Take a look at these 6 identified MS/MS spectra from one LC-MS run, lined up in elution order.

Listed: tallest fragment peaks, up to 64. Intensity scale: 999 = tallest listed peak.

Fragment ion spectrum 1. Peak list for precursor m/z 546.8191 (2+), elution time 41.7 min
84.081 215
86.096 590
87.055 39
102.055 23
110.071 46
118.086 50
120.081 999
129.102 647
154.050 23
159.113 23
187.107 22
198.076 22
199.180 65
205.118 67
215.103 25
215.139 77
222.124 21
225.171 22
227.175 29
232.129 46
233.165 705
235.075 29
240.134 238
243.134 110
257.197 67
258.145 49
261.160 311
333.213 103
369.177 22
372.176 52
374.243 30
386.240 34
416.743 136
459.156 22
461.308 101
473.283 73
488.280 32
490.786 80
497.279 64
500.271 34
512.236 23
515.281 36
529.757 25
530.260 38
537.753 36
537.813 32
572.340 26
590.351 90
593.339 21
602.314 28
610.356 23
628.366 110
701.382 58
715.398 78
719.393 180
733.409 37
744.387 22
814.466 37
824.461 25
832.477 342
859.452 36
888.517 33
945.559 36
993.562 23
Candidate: FLLEEKKSV
Confidence: 0.99
Explained intensity: 75%
Bond coverage: 8 of 8
Explained peaks: 84.081 (Imm-K-NH3), 86.096 (Imm-L/I), 102.055 (Imm-E), 118.086 (y1), 120.081 (Imm-F), 187.107 (y2-H2O), 199.180 (internal-LL-CO), 205.118 (y2), 215.139 (internal-LE-CO), 227.175 (internal-LL), 233.165 (a2), 240.134 (internal-EK-H2O), 243.134 (internal-LE), 257.197 (internal-KK), 258.145 (internal-EK), 261.160 (b2), 333.213 (y3), 372.176 (internal-LEE), 374.243 (b3), 386.240 (internal-EKK), 416.743 (y7(2+)), 461.308 (y4), 473.283 (y8(2+)), 488.280 (b8(2+)), 500.271 (internal-LEEK), 515.281 (internal-EEKK), 537.813 (parent-H2O(2+)), 572.340 (y5-H2O), 590.351 (y5), 701.382 (y6-H2O), 719.393 (y6), 814.466 (y7-H2O), 832.477 (y7), 888.517 (b7), 945.559 (y8)

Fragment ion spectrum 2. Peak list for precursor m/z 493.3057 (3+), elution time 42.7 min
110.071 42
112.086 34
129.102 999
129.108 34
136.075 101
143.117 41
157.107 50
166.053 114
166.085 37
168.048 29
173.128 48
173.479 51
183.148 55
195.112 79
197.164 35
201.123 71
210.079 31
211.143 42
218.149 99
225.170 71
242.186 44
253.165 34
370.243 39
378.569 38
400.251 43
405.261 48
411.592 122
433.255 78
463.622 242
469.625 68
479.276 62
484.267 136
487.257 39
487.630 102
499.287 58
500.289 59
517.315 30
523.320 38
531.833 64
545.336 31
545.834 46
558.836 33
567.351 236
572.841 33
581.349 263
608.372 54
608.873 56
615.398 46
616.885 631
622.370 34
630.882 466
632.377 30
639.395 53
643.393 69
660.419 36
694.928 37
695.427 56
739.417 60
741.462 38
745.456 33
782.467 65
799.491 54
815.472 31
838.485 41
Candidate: RLYPLRKYAVKA
Confidence: 0.99
Explained intensity: 31%
Bond coverage: 7 of 11
Explained peaks: 112.086 (Imm-R-NH3), 136.075 (Imm-Y), 201.123 (y2-NH3), 218.149 (y2), 253.165 (b2-NH3), 370.243 (y4-H2O), 400.251 (b6(2+)), 405.261 (a3), 433.255 (b3), 487.630 (parent-NH3(3+)), 545.834 (b8(2+)), 572.841 (b9-NH3(2+)), 581.349 (b9(2+)), 615.398 (a5), 622.370 (b10-NH3(2+)), 630.882 (b10(2+)), 643.393 (b5), 694.928 (b11(2+)), 695.427 (b11(2+) M+1), 782.467 (b6-NH3), 799.491 (b6)

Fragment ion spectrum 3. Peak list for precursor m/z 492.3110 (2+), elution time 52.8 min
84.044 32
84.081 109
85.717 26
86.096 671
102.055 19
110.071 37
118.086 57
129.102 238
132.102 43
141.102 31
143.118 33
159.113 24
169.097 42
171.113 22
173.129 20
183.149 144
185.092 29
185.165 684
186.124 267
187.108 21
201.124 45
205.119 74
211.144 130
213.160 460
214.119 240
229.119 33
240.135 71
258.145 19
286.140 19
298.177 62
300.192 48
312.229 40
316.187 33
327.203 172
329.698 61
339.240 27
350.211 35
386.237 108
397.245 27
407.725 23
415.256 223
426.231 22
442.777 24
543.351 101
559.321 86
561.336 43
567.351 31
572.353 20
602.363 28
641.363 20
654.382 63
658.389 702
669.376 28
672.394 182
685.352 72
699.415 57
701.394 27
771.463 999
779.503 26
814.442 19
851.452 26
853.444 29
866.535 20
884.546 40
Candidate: VIVEKPLSV
Confidence: 0.99
Explained intensity: 64%
Bond coverage: 7 of 8
Explained peaks: 84.044 (Imm-E-H2O), 84.081 (Imm-K-NH3), 86.096 (Imm-L/I), 102.055 (Imm-E), 118.086 (y1), 173.129 (internal-LS-CO), 183.149 (internal-PL-CO), 185.165 (a2), 187.108 (y2-H2O), 201.124 (internal-LS), 205.119 (y2), 211.144 (internal-PL), 213.160 (b2), 229.119 (internal-VE), 240.135 (internal-EK-H2O), 258.145 (internal-EK), 298.177 (internal-PLS), 300.192 (y3-H2O), 312.229 (b3), 339.240 (internal-KPL), 386.237 (y7(2+)), 397.245 (y4-H2O), 415.256 (y4), 442.777 (y8(2+)), 543.351 (y5), 654.382 (y6-H2O), 672.394 (y6), 771.463 (y7), 779.503 (b7), 866.535 (b8), 884.546 (y8)

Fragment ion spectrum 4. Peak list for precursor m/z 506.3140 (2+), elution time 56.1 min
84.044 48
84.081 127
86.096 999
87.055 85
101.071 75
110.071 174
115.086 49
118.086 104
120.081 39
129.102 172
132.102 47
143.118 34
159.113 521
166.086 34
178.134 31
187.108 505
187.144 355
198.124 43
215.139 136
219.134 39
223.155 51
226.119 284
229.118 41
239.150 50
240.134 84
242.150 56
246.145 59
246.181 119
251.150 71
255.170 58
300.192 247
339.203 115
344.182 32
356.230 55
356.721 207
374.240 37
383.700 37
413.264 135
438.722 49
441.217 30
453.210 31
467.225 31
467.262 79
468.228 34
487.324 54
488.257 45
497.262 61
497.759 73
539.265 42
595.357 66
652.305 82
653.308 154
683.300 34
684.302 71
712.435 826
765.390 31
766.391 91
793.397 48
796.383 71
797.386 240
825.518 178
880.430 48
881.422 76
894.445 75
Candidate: SVIPQIQKV
Confidence: 0.99
Explained intensity: 61%
Bond coverage: 6 of 8
Explained peaks: 84.044 (Imm-Q-NH3), 84.081 (Imm-K-NH3), 86.096 (Imm-L/I), 101.071 (Imm-Q), 118.086 (y1), 159.113 (a2), 187.108 (b2), 198.124 (internal-PQ-CO), 226.119 (internal-PQ), 242.150 (internal-QI), 246.181 (y2), 300.192 (b3), 339.203 (internal-IPQ), 356.230 (y3-H2O), 356.721 (y6(2+)), 374.240 (y3), 413.264 (y7(2+)), 467.262 (internal-PQIQ), 487.324 (y4), 595.357 (internal-PQIQK), 712.435 (y6), 825.518 (y7)

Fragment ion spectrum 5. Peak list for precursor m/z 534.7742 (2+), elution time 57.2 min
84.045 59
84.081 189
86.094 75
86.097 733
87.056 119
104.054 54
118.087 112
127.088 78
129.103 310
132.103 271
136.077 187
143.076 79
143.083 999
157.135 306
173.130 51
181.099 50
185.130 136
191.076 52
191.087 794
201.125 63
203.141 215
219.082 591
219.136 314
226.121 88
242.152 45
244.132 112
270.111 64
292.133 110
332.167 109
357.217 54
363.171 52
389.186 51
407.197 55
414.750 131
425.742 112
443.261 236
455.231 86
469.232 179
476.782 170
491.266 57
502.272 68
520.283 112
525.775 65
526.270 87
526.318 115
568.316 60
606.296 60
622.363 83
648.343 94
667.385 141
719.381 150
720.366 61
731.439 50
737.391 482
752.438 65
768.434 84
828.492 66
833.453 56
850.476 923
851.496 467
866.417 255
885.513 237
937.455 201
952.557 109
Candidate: SMIDKYQAL
Confidence: 0.99
Explained intensity: 55%
Bond coverage: 6 of 8
Explained peaks: 84.045 (Imm-Q-NH3), 84.081 (Imm-K-NH3), 86.097 (Imm-L/I), 104.054 (Imm-M), 132.103 (y1), 136.077 (Imm-Y), 191.087 (a2), 203.141 (y2), 219.082 (b2), 244.132 (internal-DK), 292.133 (internal-YQ), 332.167 (b3), 357.217 (internal-IDK), 363.171 (internal-YQA), 407.197 (internal-DKY), 425.742 (y7(2+)), 469.232 (b8(2+)), 491.266 (y8(2+)), 520.283 (internal-IDKY), 525.775 (parent-H2O(2+)), 526.270 (parent-NH3(2+)), 622.363 (y5), 719.381 (y6-H2O), 720.366 (y6-NH3), 737.391 (y6), 833.453 (y7-NH3), 850.476 (y7), 866.417 (b7), 937.455 (b8)
Looks chimeric with: ALGPDGKLVTV/2 at m/z 535.32, with 118.087 (y1), 185.130 (b2), 219.136 (y2), 242.152 (b3), 731.439 (y7), 752.438 (b8), 828.492 (y8), 885.513 (y9), 952.557 (b10)

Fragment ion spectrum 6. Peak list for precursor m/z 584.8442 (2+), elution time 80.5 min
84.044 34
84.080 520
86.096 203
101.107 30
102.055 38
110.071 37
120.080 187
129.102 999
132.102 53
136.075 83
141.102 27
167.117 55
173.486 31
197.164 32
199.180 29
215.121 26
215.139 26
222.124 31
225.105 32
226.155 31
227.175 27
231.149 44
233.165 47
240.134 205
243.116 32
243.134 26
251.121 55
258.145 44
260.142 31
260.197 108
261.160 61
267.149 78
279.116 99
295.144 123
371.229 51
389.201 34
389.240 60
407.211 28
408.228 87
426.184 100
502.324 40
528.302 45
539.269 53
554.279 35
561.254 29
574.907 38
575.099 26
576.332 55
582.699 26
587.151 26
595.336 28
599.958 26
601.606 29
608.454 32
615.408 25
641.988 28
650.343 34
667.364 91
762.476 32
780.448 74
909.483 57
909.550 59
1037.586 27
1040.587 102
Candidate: KMFFLIEKI
Confidence: 0.99
Explained intensity: 47%
Bond coverage: 8 of 8
Explained peaks: 84.044 (Imm-E-H2O), 84.080 (Imm-K-NH3), 86.096 (Imm-L/I), 101.107 (a1), 102.055 (Imm-E), 120.080 (Imm-F), 132.102 (y1), 243.116 (b2-NH3), 260.142 (b2), 260.197 (y2), 371.229 (y3-H2O), 389.201 (b3-H2O), 389.240 (y3), 407.211 (b3), 408.228 (internal-FFL), 426.184 (internal-MFF), 502.324 (y4), 539.269 (internal-MFFL), 554.279 (b4), 576.332 (parent-NH3(2+)), 615.408 (y5), 650.343 (b5-NH3), 667.364 (b5), 762.476 (y6), 780.448 (b6), 909.483 (b7), 909.550 (y7), 1037.586 (b8), 1040.587 (y8)

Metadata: Taxon: Homo sapiens. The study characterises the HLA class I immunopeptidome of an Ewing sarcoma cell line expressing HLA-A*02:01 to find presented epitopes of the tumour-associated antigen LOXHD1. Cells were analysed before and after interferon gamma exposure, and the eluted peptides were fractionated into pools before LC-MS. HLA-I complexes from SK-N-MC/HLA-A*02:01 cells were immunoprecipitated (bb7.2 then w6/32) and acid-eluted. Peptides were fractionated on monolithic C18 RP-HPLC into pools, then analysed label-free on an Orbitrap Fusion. Recorded for this sample: run type: fraction series; strain: SK-N-MC expressing HLA-A*02:01; material: cells; health: Ewing sarcoma; treatment: interferon gamma; dose: 100 IU/mL; time: 24 h; extract: HLA class I peptides (bb7.2 immunoprecipitation); fraction: 8. Note that the peptides were measured with no protease digestion. Instrument = Orbitrap Fusion; fragmentation = HCD.